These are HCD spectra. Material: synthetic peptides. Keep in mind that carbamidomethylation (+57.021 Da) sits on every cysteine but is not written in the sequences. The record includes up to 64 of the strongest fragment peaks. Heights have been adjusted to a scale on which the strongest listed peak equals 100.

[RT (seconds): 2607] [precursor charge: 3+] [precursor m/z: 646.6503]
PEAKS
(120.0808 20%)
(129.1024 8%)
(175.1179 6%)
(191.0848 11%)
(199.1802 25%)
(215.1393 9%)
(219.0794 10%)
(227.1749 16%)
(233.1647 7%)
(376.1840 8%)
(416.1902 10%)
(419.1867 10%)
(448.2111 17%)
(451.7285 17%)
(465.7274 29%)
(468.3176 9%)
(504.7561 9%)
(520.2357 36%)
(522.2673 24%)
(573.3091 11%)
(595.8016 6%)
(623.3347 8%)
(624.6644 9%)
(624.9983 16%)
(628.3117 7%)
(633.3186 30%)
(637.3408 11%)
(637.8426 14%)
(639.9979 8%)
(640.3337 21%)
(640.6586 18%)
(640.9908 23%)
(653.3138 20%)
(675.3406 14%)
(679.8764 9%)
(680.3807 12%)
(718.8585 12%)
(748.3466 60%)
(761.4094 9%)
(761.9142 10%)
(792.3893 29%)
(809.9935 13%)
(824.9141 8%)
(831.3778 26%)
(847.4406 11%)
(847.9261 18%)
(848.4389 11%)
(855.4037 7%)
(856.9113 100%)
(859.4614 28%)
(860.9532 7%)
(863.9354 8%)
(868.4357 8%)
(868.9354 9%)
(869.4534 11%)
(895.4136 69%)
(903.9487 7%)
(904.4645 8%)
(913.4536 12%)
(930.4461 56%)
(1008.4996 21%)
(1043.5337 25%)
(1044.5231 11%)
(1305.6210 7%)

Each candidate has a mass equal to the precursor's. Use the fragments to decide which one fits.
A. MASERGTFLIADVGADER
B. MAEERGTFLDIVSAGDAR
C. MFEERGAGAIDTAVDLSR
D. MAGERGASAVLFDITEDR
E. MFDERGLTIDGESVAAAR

It is D, MAGERGASAVLFDITEDR. The b and y ions that match come to 5 for A, 4 for B, 4 for C, 21 for D and 2 for E.

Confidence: 99%
Fragment assignments: 120.0808 -> immonium F | 175.1179 -> y1 | 215.1393 -> IT internal | 376.1840 -> LFD internal | 416.1902 -> b9++ | 419.1867 -> y3 | 448.2111 -> y7++ | 465.7274 -> b10++ | 504.7561 -> y8++ | 520.2357 -> y4 | 522.2673 -> b11++ | 595.8016 -> b12++ | 633.3186 -> y5 | 653.3138 -> b13++ | 748.3466 -> y6 | 824.9141 -> b16++ | 831.3778 -> b9 | 868.4357 -> y16++ | 868.9354 -> y16++ M+1 | 895.4136 -> y7 | 903.9487 -> y17++ | 930.4461 -> b10 | 1008.4996 -> y8 | 1043.5337 -> b11 | 1305.6210 -> b13